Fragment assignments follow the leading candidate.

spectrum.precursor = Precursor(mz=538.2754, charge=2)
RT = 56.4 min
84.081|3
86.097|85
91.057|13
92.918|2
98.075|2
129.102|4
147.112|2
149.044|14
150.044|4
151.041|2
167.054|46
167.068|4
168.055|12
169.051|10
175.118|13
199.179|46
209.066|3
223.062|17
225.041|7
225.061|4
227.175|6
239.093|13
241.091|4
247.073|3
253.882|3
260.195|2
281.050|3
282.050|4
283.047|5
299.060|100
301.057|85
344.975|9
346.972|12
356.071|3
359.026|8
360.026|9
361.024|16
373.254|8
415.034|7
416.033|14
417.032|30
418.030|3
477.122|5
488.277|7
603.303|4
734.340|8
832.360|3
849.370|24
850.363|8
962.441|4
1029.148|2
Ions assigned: y1 +R 175.118 | y3 +VV 373.254 | y4 +D 488.277 | y5 +D 603.303 | y6 +M 734.340 | y7 +D 849.370 | y8 +I 962.441 | b2 +LI 227.175 | y7-17 832.360 | a2 199.179 | int. DMDD 477.122 | L/I immonium 86.097
Matches:
1. LIDMDDVVR [99%]
Modified residues: none | Theoretical neutral mass: 1074.5379 Da | Mass error: -1.6 ppm | Explained intensity: 30% | Organism: Nitrospira moscoviensis

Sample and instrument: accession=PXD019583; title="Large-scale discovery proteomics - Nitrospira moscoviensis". Derived from Nitrospira moscoviensis. Conditions of this sample: run type: fraction series; strain: M-1; genome: NZ_CP011801.1; material: cells; medium: NOB mineral salts medium with nitrite; setting: membrane bioreactor, steady state; extract: soluble protein fraction, high pH reversed-phase fractionated; fraction: high pH fraction 2. The protease here was trypsin. The mass spectrometer used for acquisition was Q Exactive.